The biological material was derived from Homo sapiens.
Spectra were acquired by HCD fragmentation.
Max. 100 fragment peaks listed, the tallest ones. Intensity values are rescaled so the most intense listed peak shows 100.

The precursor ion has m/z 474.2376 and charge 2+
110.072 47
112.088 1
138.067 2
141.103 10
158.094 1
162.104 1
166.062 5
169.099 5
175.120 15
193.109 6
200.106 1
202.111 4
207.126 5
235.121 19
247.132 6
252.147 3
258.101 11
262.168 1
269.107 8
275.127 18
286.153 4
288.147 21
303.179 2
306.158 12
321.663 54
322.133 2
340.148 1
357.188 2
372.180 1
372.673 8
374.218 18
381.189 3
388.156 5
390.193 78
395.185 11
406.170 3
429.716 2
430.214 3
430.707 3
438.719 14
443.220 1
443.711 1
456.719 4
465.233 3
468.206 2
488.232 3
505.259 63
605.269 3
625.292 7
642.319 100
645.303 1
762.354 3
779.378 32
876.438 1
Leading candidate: APHHMAQR (very strong)
Modifications: none; Elemental formula: C39H62N16O10S; Monoisotopic mass: 946.4556 Da; Precursor error: +5.4 ppm; Share of listed intensity explained: 88%; Organism: Homo sapiens; Observed mass: 946.461 Da; Order taken from the database: none
Peak identities: Imm-H 110.072, Imm-R-NH3 112.088, a(2) 141.103, y(1)-NH3 158.094, b(2) 169.099, y(1) 175.120, AQ internal 200.106, PH-CO internal 207.126, PH internal 235.121, HH-CO internal 247.132, HM internal 269.107, HH internal 275.127, y(2)-NH3 286.153, b(3)-H2O 288.147, y(2) 303.179, b(3) 306.158, y(5)++ 321.663, HMA internal 340.148, y(3)-NH3 357.188, PHH internal 372.180, y(3) 374.218, y(6)++ 390.193, HHM internal 406.170, y(7)++ 438.719, b(4) 443.220, prec-H2O++ 465.233, HMAQ internal 468.206, y(4)-NH3 488.232, y(4) 505.259, y(5)-NH3 625.292, y(5) 642.319, b(6) 645.303, y(6)-NH3 762.354, y(6) 779.378, y(7) 876.438